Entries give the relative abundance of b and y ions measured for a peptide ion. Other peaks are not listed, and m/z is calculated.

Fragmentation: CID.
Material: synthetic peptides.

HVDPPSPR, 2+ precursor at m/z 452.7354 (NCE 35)
175.119	1	y1
225.111	1	b4(2+)
237.135	16	b2
272.172	1	y2
273.637	1	b5(2+)
277.158	1	y5(2+)
317.153	1	b6(2+)
352.162	56	b3
359.204	1	y3
365.680	1	b7(2+)
384.206	1	y7(2+)
456.257	1	y4
546.267	1	b5
553.309	100	y5
633.299	1	b6
668.336	15	y6
730.352	1	b7
767.405	3	y7

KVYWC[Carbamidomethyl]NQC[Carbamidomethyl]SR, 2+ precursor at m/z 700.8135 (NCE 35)
228.171	4	b2
262.151	6	y2
369.176	3	b5(2+)
391.234	22	b3
412.661	15	y6(2+)
422.182	24	y3
426.197	8	b6(2+)
490.226	14	b7(2+)
505.700	20	y7(2+)
550.240	17	y4
570.242	12	b8(2+)
577.313	15	b4
587.232	26	y8(2+)
613.758	16	b9(2+)
636.766	42	y9(2+)
664.283	73	y5
737.344	7	b5
824.314	70	y6
851.387	2	b6
979.445	3	b7
1010.393	83	y7
1139.476	5	b8
1173.456	100	y8
1226.508	9	b9
1272.525	27	y9

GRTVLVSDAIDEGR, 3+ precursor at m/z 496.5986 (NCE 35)
158.092	1	b3(2+)
175.119	1	y1
181.095	1	y3(2+)
207.627	1	b4(2+)
214.130	1	b2
232.140	6	y2
238.609	1	y4(2+)
264.169	1	b5(2+)
295.151	11	y5(2+)
313.703	9	b6(2+)
315.178	1	b3
330.669	5	y6(2+)
357.219	6	b7(2+)
361.183	11	y3
388.183	6	y7(2+)
414.732	12	b8(2+)
431.699	22	y8(2+)
450.251	60	b9(2+)
476.210	100	y4
481.233	4	y9(2+)
506.793	21	b10(2+)
527.330	5	b5
537.775	1	y10(2+)
564.306	15	b11(2+)
587.309	1	y11(2+)
589.294	57	y5
626.398	18	b6
628.828	7	b12(2+)
657.338	3	b13(2+)
660.331	10	y6
713.430	5	b7
775.358	5	y7
828.457	5	b8
862.390	5	y8
899.495	14	b9
961.458	1	y9
1012.579	1	b10

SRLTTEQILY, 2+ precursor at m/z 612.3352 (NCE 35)
182.081	3	y1
244.140	1	b2
295.165	12	y2
357.224	1	b3
408.249	2	y3
408.714	2	b7(2+)
458.272	2	b4
465.256	31	b8(2+)
521.798	100	b9(2+)
536.308	2	y4
559.320	2	b5
568.819	1	y9(2+)
665.350	1	y5
688.362	3	b6
766.398	1	y6
816.421	5	b7
867.446	1	y7
929.505	36	b8
980.530	1	y8
1042.589	13	b9

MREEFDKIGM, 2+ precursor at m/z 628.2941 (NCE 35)
207.080	4	y2
282.147	1	y5(2+)
288.149	4	b2
320.164	7	y3
347.155	1	b5(2+)
355.681	1	y6(2+)
404.668	1	b6(2+)
417.191	5	b3
420.202	1	y7(2+)
448.259	20	y4
468.716	12	b7(2+)
484.723	1	y8(2+)
525.258	100	b8(2+)
546.234	24	b4
553.769	45	b9(2+)
562.774	24	y9(2+)
563.286	13	y5
693.302	18	b5
710.354	7	y6
808.329	54	b6
839.397	2	y7
936.424	59	b7
968.439	3	y8
1049.508	5	b8
1106.530	1	b9
1124.541	2	y9

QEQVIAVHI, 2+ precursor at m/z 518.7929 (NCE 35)
220.137	1	y4(2+)
258.108	5	b2
269.161	15	y2
326.213	1	y6(2+)
368.229	12	y3
386.167	4	b3
390.242	3	y7(2+)
439.266	100	y4
453.246	30	b8(2+)
454.764	1	y8(2+)
485.235	6	b4
552.350	42	y5
598.320	6	b5
651.419	14	y6
669.357	2	b6
768.425	4	b7
779.477	9	y7
905.484	3	b8
908.520	1	y8

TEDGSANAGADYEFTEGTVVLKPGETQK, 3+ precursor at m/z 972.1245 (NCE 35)
275.171	1	y2
330.172	1	y6(2+)
346.124	1	b3
376.219	1	y3
394.219	1	y7(2+)
403.146	1	b4
490.178	1	b5
500.295	1	y9(2+)
505.262	1	y4
549.830	1	y10(2+)
561.215	1	b6
562.283	1	y5
600.353	1	y11(2+)
628.864	1	y12(2+)
659.336	8	y6
675.258	2	b7
693.385	2	y13(2+)
743.909	1	y14(2+)
746.295	7	b8
787.431	4	y7
803.317	1	b9
817.443	4	y15(2+)
874.354	1	b10
881.965	5	y16(2+)
900.515	4	y8
963.496	7	y17(2+)
989.381	1	b11
999.583	3	y9
1021.010	22	y18(2+)
1056.528	16	y19(2+)
1085.039	100	y20(2+)
1098.652	1	y10
1120.558	43	y21(2+)
1128.519	1	b22(2+)
1152.444	1	b12
1177.579	47	y22(2+)
1199.699	1	y11
1205.556	1	b24(2+)
1256.614	9	y24(2+)
1256.721	9	y12
1270.077	1	b25(2+)
1281.487	1	b13
1320.601	1	b26(2+)
1384.630	1	b27(2+)
1385.763	1	y13
1407.159	1	y27(2+)
1428.555	1	b14
1486.811	1	y14
1529.603	1	b15
1633.880	1	y15
1658.645	1	b16
1715.667	1	b17
1762.922	1	y16
1816.714	1	b18
1915.783	1	b19
1925.985	1	y17

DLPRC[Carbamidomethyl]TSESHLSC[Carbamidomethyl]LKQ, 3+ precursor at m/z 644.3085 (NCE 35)
229.118	1	b2
275.171	4	y2
318.163	1	y5(2+)
321.655	1	b5(2+)
326.171	1	b3
372.179	1	b6(2+)
374.705	1	y6(2+)
388.255	2	y3
443.234	6	y7(2+)
480.216	1	b8(2+)
482.272	1	b4
486.750	14	y8(2+)
548.286	9	y4
551.271	1	y9(2+)
592.262	18	b10(2+)
594.788	4	y10(2+)
635.318	34	y5
648.804	8	b11(2+)
692.320	13	b12(2+)
725.327	1	y12(2+)
743.350	3	b6
748.402	17	y6
772.335	29	b13(2+)
803.377	14	y13(2+)
828.877	65	b14(2+)
830.383	11	b7
851.904	11	y14(2+)
885.461	4	y7
892.925	100	b15(2+)
959.425	16	b8
972.493	2	y8
1046.457	11	b9
1101.536	1	y9
1183.516	2	b10
1188.568	1	y10
1296.600	3	b11
1383.632	1	b12
1543.663	1	b13
1656.747	1	b14

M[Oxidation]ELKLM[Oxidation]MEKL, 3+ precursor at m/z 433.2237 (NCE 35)
132.102	11	y1
195.123	4	y3(2+)
260.197	8	y2
277.085	8	b2
316.178	2	b5(2+)
334.161	5	y5(2+)
389.239	11	y3
389.696	11	b6(2+)
390.169	34	b3
390.703	34	y6(2+)
454.751	31	y7(2+)
455.216	18	b7(2+)
511.293	100	y8(2+)
518.264	2	b4
519.737	8	b8(2+)
520.280	18	y4
575.814	18	y9(2+)
583.785	23	b9(2+)
631.348	1	b5
667.315	3	y5
778.384	1	b6
780.399	4	y6
908.494	1	y7
909.424	1	b7
1021.578	1	y8
1038.467	2	b8

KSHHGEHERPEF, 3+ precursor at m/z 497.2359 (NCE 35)
166.086	2	y1
216.134	2	b2
245.630	1	b4(2+)
274.140	1	b5(2+)
295.129	1	y2
338.662	2	b6(2+)
353.193	2	b3
392.182	3	y3
407.696	24	y6(2+)
472.217	4	y7(2+)
490.252	2	b4
500.728	2	y8(2+)
547.274	1	b5
548.283	6	y4
549.763	4	b9(2+)
569.257	34	y9(2+)
637.787	28	y10(2+)
676.316	4	b6
677.325	17	y5
681.303	100	y11(2+)
814.384	5	y6
943.427	1	y7
1000.448	5	y8
1137.507	2	y9

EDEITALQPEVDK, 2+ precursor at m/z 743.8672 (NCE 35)
245.077	2	b2
262.140	6	y2
358.185	2	y6(2+)
361.208	3	y3
374.119	8	b3
450.245	1	y8(2+)
487.203	7	b4
490.251	1	y4
500.769	1	y9(2+)
557.311	2	y10(2+)
587.304	100	y5
588.251	28	b5
621.832	3	y11(2+)
659.288	18	b6
679.346	4	y12(2+)
715.362	56	y6
772.372	29	b7
828.446	45	y7
899.483	35	y8
900.431	53	b8
997.484	1	b9
1000.531	59	y9
1113.615	7	y10
1126.526	2	b10
1225.595	11	b11
1242.658	2	y11
1340.622	3	b12
1357.685	1	y12

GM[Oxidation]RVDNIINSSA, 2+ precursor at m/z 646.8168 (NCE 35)
177.087	1	y2
205.064	1	b2
264.119	7	y3
345.155	1	b6(2+)
361.165	8	b3
378.162	21	y4
401.697	1	b7(2+)
458.239	3	b8(2+)
460.234	7	b4
491.246	27	y5
515.261	13	b9(2+)
544.788	8	y10(2+)
558.777	49	b10(2+)
575.261	14	b5
602.293	66	b11(2+)
604.330	7	y6
618.306	1	y11(2+)
689.304	10	b6
718.373	5	y7
802.388	61	b7
833.400	4	y8
915.472	100	b8
932.468	2	y9
1029.515	32	b9
1088.569	1	y10
1116.547	8	b10
1203.579	1	b11